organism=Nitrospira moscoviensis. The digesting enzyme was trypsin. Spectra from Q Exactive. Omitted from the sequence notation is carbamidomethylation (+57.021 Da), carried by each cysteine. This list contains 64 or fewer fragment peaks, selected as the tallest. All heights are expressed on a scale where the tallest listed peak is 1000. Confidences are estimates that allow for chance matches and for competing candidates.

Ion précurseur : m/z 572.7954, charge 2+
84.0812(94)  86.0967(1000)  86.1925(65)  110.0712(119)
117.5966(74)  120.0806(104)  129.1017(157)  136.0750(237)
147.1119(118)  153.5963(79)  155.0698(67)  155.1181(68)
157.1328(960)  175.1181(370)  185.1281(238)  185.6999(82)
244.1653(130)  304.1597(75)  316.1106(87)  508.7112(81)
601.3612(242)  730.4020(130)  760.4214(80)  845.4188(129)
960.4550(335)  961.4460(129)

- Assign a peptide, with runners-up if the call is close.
  ALDDEAIIER 0.99

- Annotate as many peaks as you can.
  {"y1": 175.1181, "y2": 304.1597, "y5": 601.3612, "y6": 730.4020, "y7": 845.4188, "y8": 960.4550, "b2": 185.1281, "a2": 157.1328, "internal DEA": 316.1106, "imm L/I": 86.0967}

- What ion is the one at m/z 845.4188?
  m/z 845.4188 = y7; the last 7 residues (DEAIIER), charge 1+.

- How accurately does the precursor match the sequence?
  The expected m/z is 572.7959, making the error -0.8 ppm.

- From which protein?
  DNA-3-methyladenine glycosylase II (mag, A0A0K2G7B4), residues 122 to 131.